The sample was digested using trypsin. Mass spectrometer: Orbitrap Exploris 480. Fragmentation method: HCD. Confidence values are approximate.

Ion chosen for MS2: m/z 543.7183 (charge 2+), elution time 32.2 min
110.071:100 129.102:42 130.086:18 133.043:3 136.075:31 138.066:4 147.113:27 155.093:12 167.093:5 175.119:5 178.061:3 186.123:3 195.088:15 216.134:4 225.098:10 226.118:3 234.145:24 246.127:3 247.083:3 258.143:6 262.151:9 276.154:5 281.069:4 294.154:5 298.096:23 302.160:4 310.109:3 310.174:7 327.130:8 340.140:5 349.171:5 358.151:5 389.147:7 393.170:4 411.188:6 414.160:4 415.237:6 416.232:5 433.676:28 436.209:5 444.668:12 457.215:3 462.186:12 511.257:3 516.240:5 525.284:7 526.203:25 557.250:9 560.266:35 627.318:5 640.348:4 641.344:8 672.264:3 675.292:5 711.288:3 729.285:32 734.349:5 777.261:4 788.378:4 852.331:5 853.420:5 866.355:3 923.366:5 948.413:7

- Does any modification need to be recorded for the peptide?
  Affirmative: carbamidomethylation on C7.

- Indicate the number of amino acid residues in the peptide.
  9 amino acid residues.

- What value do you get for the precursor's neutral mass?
  1085.422 Da [(m/z − 1.00728) × 2].

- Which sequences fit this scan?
  YGHGDSC(cam)YK (99%)

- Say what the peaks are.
  147.113: y1
310.174: y2
672.264: y5
729.285: y6
433.676: y7^2
923.366: y8
462.186: y8^2
358.151: b3
777.261: b7
129.102: y1-H2O
130.086: y1-NH3
340.140: b3-H2O
167.093: int. GH-CO
195.088: int. GH
110.071: Imm-H
133.043: Imm-C(cam)
136.075: Imm-Y

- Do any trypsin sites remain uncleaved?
  None present.

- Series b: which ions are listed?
  b3 and b7.

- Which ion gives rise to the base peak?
  Identity of m/z 110.071: Imm-H - the immonium ion of histidine.

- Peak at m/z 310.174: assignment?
  The ion y2 gives the peak at m/z 310.174; it corresponds to the last 2 residues (YK), charge 1+.